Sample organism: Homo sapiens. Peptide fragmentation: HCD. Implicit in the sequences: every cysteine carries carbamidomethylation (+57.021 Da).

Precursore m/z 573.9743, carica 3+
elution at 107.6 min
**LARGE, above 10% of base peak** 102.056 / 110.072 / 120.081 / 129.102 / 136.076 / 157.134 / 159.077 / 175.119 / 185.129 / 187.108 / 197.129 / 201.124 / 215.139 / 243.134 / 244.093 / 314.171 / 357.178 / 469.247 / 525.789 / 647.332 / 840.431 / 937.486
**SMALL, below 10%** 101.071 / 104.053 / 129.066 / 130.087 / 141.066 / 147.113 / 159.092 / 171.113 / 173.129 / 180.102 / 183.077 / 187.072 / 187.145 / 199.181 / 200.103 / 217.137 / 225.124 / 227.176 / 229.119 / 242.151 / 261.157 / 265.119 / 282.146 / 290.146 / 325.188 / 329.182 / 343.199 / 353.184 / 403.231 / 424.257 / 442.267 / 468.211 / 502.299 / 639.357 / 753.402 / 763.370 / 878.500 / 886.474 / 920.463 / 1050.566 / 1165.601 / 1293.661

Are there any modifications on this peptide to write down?
No, nothing to report.

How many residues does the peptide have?
It has 16 residues.

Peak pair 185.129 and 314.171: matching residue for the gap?
The gap comes to 129.042. The residue that fits is glutamate (E), residue mass 129.043.

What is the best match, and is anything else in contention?
- ALEIGADLPSNHVIDR, high, 99%

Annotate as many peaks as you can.
175.119 y1+ +R; 290.146 y2+ +D; 403.231 y3+ +I; 502.299 y4+ +V; 639.357 y5+ +H; 753.402 y6+ +N; 840.431 y7+ +S; 937.486 y8+ +P; 469.247 y8++; 1050.566 y9+ +L; 525.789 y9++; 1165.601 y10+ +D; 1293.661 y12+ +GA; 647.332 y12++; 185.129 b2+ +AL; 314.171 b3+ +E; 920.463 y8-NH3+; 157.134 a2+; 101.071 int. GA-CO; 129.066 int. GA; 159.077 int. AD-CO; 171.113 int. IG; 187.072 int. AD; 201.124 int. DL-CO; 215.139 int. LE-CO; 225.124 int. LE-H2O; 229.119 int. DL; 242.151 int. IGA; 243.134 int. LE; 244.093 int. GAD; 357.178 int. IGAD; 102.056 imm. E; 110.072 imm. H